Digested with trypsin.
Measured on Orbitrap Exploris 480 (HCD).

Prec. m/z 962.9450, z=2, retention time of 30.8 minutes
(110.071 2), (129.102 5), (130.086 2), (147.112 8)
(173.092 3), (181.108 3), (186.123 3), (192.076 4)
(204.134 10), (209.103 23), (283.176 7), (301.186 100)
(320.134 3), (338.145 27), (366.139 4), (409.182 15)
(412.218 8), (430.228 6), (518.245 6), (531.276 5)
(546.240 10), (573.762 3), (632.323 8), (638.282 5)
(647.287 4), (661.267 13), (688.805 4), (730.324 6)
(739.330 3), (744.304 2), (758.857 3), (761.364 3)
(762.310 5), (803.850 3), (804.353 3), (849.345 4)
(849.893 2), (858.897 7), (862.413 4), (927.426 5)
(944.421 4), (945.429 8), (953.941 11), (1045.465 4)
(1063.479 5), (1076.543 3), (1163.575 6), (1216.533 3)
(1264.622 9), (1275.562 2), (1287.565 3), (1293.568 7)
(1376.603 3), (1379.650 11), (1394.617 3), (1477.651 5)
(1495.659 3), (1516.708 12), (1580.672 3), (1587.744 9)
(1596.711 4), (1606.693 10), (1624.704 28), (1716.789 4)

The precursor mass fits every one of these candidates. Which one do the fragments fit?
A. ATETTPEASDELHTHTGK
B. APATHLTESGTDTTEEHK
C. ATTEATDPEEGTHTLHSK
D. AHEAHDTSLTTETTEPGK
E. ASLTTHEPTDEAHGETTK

The answer is D. How many b and y ions match? 5 for A, 2 for B, 3 for C, 31 for D and 2 for E.

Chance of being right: 0.99
Interpreted peaks: immonium H at 110.071, y1-H2O at 129.102, y1-NH3 at 130.086, y1 at 147.112, a2 at 181.108, y2-H2O at 186.123, y2 at 204.134, b2 at 209.103, y3-H2O at 283.176, y3 at 301.186, b3-H2O at 320.134, b3 at 338.145, b4 at 409.182, y4-H2O at 412.218, y4 at 430.228, a5 at 518.245, y5 at 531.276, b5 at 546.240, b11-H2O++ at 573.762, y6 at 632.323, b12-H2O++ at 638.282, b12++ at 647.287, b6 at 661.267, b13-H2O++ at 688.805, b14-H2O++ at 739.330, b7-H2O at 744.304, y14++ at 758.857, y7 at 761.364, b7 at 762.310, b15-H2O++ at 803.850, b15-H2O++ isotope at 804.353, b8 at 849.345, y16-H2O++ at 849.893, y16++ at 858.897, y8 at 862.413, y17++ at 927.426, b9-H2O at 944.421, parent-H2O++ at 953.941, b10-H2O at 1045.465, b10 at 1063.479, y10 at 1076.543, y11 at 1163.575, y12 at 1264.622, b12-H2O at 1275.562, b12 at 1293.568, b13-H2O at 1376.603, y13 at 1379.650, b13 at 1394.617, b14-H2O at 1477.651, b14 at 1495.659, y14 at 1516.708, y15 at 1587.744, a15 at 1596.711, b15-H2O at 1606.693, b15 at 1624.704, y16 at 1716.789